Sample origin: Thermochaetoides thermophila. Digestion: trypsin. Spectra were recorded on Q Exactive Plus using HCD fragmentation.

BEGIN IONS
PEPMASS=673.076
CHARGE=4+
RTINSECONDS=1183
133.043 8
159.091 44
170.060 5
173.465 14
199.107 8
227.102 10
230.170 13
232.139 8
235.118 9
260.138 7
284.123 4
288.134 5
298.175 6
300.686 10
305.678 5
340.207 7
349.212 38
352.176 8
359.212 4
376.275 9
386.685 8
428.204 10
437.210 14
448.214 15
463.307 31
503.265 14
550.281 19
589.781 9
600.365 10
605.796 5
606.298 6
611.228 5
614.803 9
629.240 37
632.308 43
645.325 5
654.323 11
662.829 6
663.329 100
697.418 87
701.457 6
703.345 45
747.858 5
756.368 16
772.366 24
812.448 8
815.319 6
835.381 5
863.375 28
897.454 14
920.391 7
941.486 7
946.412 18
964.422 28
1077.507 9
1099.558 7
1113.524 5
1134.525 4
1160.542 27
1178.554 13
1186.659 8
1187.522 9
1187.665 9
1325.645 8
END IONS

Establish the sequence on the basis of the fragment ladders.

The precursor at m/z 673.076 with charge 4+ has a neutral mass of 2688.275 Da.

y ions, from the C-terminus, starting at water plus a proton (19.018):
y1 376.275: +357.257 = K(+229.16)
y2 463.307: +87.032 = S
y3 600.365: +137.058 = H
y4 697.418: +97.053 = P
y5 812.448: +115.030 = D
y6 941.486: +129.038 = E
y8 1099.558: +158.072 = perhaps A + S, or G + T (order unknown)
y10 1325.645: +226.087 = perhaps E + P (order unknown)
Interval from the last y ion to the full peptide (MH+): 1363.64 = a stretch of undetermined residues

b-ion ladder, read starting at the N-terminus, from a single proton (1.007):
b(n) 503.265: +502.258 = perhaps C(+57.02) + L/I, or S + W, after taking off the terminal +229.16 (order unknown)
b(n) 632.308: +129.043 = E
b(n) 703.345: +71.037 = A
b(n) 863.375: +160.030 = C(+57.02)
b(n) 964.422: +101.047 = T
b(n) 1077.507: +113.085 = L/I
b(n) 1178.554: +101.047 = T

b 1178.554 plus y 1325.645 differs from the neutral mass plus two protons by 186.09 = W

These singly charged ions give only part of the sequence: [502.258]EAC(cam)TLTW[226.087][158.072]EDPHSK(tmt). L = Leu or Ile.

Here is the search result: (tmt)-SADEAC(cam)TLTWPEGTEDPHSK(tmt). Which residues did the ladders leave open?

502.258: (tmt)-SAD, 502.259 by calculation
226.087: PE, 226.095 by calculation
158.072: GT, 158.069 by calculation
Its calculated mass is 2688.274 Da, and the precursor gives 2688.275.

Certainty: firm
Fragment annotation: 133.043 -> Imm-C(cam); 159.091 -> Imm-W; 199.107 -> internal PE-CO; 227.102 -> internal PE; 230.170 -> cleaved tag; 235.118 -> internal PH; 260.138 -> internal TW-CO; 284.123 -> internal PEG; 288.134 -> internal TW; 300.686 -> y3++; 340.207 -> y4-H2O++; 349.212 -> y4++; 376.275 -> y1; 463.307 -> y2; 503.265 -> b3; 550.281 -> y8++; 600.365 -> y3; 605.796 -> y9-H2O++; 606.298 -> y9-H2O++ iso1; 614.803 -> y9++; 629.240 -> internal PEGTED; 632.308 -> b4; 654.323 -> y10-H2O++; 663.329 -> y10++; 697.418 -> y4; 703.345 -> b5; 747.858 -> y11-NH3++; 756.368 -> y11++; 812.448 -> y5; 835.381 -> a6; 863.375 -> b6; 941.486 -> y6; 946.412 -> b7-H2O; 964.422 -> b7; 1077.507 -> b8; 1099.558 -> y8; 1160.542 -> b9-H2O; 1178.554 -> b9; 1325.645 -> y10